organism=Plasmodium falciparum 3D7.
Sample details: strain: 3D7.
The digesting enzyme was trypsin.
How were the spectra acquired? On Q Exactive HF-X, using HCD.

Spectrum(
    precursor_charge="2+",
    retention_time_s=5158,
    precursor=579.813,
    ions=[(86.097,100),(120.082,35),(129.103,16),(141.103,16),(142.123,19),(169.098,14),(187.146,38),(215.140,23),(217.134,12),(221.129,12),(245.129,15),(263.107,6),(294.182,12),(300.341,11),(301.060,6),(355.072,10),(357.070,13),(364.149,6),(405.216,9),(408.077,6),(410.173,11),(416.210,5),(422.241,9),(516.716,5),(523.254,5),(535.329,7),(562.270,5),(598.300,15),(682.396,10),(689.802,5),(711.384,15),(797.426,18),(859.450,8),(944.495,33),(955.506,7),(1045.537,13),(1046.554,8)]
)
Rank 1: ITFDFLQFK
Match confidence: 0.99
Calculated monoisotopic mass: 1157.6121 Da
Bonds covered: 7 of 8
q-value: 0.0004
Protein match: 60S ribosomal protein L7-2, putative (PF3D7_1354600, C0H5I4)
Organism: Plasmodium falciparum
Peak labels: immonium L/I 86.097; a2 187.146; immonium F 120.082; y7 944.495; b2 215.140; y6 797.426; y1-18 129.103; y8 1045.537; y2 294.182; int. FDF 410.173; y5 682.396; y3-17 405.216; y3 422.241; y4 535.329; int. TFD 364.149; int. FDFL 523.254